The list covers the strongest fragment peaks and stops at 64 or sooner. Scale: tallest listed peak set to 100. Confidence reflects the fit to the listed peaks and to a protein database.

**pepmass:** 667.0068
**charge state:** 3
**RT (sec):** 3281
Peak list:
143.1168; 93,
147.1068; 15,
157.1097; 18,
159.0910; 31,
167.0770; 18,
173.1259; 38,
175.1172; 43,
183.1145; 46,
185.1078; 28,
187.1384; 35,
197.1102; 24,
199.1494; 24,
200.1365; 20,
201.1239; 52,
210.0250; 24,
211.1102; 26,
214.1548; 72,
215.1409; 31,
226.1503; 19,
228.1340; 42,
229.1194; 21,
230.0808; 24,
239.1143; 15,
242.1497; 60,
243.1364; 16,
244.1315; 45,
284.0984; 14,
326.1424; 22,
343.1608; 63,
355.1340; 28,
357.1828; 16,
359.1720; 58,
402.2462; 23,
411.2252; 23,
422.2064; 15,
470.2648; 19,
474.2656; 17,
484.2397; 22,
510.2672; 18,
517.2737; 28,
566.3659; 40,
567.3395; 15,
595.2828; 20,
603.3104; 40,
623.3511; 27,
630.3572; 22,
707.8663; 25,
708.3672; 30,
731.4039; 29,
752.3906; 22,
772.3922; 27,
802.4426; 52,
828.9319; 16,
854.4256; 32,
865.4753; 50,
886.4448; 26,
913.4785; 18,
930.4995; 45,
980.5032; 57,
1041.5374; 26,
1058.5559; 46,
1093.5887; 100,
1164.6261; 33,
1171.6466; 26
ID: LNDLED(cam)ALQQAKEDLAR
ID confidence: 0.70
Precursor neutral mass: 1997.999 Da
Ions assigned:
mz,ion
157.11,y1-H2O
175.12,y1
200.14,a2
211.11,b2-NH3
228.13,b2
343.16,b3
474.27,y4
603.31,y5
707.87,y12++
708.37,y12++ 13C
731.40,y6
772.39,y13++
802.44,y7
828.93,y14++
886.44,y15++
913.48,y8-NH3
930.50,y8
1041.54,y9-NH3
1058.56,y9
1171.65,y10

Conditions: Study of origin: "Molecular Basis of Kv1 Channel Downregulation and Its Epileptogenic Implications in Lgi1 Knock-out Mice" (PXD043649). The sample derives from Mus musculus. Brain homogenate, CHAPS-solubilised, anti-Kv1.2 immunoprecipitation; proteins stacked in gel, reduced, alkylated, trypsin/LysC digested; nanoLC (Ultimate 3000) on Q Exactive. Peptides were generated by digestion with trypsin. Spectrometer: Q Exactive.